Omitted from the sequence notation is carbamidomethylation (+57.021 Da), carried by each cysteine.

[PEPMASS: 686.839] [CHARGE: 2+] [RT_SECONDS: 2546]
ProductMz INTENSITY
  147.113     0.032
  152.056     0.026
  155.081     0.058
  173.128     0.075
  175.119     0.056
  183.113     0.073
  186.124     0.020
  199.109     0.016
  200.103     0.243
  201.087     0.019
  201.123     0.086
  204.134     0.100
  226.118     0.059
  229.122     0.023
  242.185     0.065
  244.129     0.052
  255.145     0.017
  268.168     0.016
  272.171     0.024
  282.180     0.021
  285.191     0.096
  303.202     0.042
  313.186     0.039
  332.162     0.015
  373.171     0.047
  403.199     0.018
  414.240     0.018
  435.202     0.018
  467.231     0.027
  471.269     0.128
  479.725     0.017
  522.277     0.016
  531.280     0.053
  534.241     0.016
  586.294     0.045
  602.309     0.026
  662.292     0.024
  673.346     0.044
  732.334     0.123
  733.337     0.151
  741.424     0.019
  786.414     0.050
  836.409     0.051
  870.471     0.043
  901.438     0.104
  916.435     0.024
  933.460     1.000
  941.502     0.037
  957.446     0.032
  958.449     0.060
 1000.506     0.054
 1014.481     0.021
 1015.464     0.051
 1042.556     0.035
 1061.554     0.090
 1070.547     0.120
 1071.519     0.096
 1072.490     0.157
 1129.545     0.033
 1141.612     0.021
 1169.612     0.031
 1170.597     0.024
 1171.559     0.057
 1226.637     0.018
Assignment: SGVEVDTVDGPAAR
Estimated probability: 99%
Modifications: none; Theoretical neutral mass: 1371.6630 Da; Intensity explained: 15%; Bonds covered: 8 of 13; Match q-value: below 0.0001; Protein match: Probable periplasmic serine endoprotease DegP-like (mucD, Q1LKM7); Precursor neutral mass: 1371.663 Da
Annotation: {"175.119": "y1 +R", "414.240": "y4 +PAA", "471.269": "y5 +G", "586.294": "y6 +D", "786.414": "y8 +TV", "901.438": "y9 +D", "1000.506": "y10 +V", "1129.545": "y11 +E", "244.129": "b3 +SGV", "373.171": "b4 +E", "226.118": "b3-H2O"}
Looks chimeric with: AGALKPYAAMQPR/2 at m/z 687.37, with b3 200.103, y2 272.171, b4 313.186, y5 602.309, y6 673.346, y7 836.409, y8 933.460, y9 1061.554

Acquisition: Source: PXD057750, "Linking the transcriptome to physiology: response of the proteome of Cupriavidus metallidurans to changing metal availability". Sample: Cupriavidus metallidurans CH34. Peptides were produced with trypsin as the protease. Note that the data were acquired on Orbitrap Exploris 480 with HCD fragmentation.